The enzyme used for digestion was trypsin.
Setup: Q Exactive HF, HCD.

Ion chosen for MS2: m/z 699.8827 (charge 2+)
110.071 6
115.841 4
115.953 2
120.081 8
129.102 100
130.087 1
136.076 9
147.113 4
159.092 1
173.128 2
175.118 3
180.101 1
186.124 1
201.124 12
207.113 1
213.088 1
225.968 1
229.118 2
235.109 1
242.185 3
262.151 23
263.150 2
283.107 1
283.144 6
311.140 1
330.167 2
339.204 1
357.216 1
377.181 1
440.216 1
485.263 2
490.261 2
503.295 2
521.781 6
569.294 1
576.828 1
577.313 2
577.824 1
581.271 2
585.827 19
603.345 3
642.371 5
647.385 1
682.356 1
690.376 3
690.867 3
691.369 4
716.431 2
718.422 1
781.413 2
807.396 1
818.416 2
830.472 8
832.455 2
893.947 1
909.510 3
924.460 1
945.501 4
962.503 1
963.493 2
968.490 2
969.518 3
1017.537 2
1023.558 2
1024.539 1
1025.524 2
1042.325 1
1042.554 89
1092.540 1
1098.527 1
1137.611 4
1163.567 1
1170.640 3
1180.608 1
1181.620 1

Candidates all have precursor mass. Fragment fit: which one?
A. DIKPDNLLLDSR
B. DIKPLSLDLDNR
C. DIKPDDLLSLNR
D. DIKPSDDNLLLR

Best fit: A

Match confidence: 99%
Marked peaks: 175.118 -> y1; 262.151 -> y2; 377.181 -> y3; 490.261 -> y4; 603.345 -> y5; 716.431 -> y6; 830.472 -> y7; 945.501 -> y8; 1042.554 -> y9; 521.781 -> y9^2+; 1170.640 -> y10; 585.827 -> y10^2+; 642.371 -> y11^2+; 229.118 -> b2; 357.216 -> b3; 569.294 -> b5; 909.510 -> b8; 1137.611 -> b10; 1024.539 -> y9-H2O; 1025.524 -> y9-NH3; 576.828 -> y10-H2O^2+; 577.313 -> y10-NH3^2+; 339.204 -> b3-H2O; 201.124 -> a2; 691.369 -> precursor-NH3^2+; 213.088 -> internal PD; 242.185 -> internal IK; 440.216 -> internal PDNL